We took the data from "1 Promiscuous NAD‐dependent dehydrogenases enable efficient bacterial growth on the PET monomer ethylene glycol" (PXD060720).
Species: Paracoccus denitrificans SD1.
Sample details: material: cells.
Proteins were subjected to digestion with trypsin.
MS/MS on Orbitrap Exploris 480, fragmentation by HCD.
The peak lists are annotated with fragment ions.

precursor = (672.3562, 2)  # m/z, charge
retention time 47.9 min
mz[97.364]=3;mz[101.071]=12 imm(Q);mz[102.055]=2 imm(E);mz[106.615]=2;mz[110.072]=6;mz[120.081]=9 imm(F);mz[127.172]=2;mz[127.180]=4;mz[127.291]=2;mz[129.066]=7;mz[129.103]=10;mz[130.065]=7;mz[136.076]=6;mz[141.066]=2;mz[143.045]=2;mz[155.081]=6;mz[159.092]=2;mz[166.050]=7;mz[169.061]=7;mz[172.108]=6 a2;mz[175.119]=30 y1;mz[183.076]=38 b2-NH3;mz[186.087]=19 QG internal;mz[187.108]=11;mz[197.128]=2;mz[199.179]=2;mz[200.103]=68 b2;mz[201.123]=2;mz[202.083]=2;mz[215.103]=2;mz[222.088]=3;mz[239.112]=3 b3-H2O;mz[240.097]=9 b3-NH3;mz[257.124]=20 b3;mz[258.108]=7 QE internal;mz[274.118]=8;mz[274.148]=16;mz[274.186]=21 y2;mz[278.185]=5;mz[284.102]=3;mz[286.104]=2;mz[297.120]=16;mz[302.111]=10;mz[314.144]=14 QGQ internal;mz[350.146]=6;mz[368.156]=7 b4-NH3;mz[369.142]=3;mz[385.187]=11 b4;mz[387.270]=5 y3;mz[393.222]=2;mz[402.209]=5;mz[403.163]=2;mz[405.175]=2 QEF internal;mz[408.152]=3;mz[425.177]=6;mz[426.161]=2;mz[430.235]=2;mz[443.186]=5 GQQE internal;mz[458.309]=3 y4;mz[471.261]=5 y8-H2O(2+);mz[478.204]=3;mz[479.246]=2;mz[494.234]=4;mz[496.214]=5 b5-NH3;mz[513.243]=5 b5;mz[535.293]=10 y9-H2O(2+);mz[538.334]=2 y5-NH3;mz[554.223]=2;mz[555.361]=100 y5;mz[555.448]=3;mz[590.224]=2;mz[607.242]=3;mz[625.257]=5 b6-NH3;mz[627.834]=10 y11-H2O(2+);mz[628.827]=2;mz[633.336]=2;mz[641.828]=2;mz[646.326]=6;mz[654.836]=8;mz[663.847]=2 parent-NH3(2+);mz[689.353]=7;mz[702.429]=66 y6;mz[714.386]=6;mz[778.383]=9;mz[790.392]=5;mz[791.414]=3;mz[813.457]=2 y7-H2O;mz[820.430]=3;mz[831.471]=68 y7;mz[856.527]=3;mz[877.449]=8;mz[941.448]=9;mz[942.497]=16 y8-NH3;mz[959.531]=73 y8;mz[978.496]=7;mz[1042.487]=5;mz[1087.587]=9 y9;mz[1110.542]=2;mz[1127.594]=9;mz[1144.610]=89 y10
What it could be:
* AQGQQEFPAIVR (99%)
Error: -1.1 ppm | Share of listed intensity explained: 71% | Cleavages seen: 10 of 11 | Protein match: ParB-like partition protein (Pden_5036, A1BC52) | Location: 82-93 | Measured neutral mass: 1342.698 Da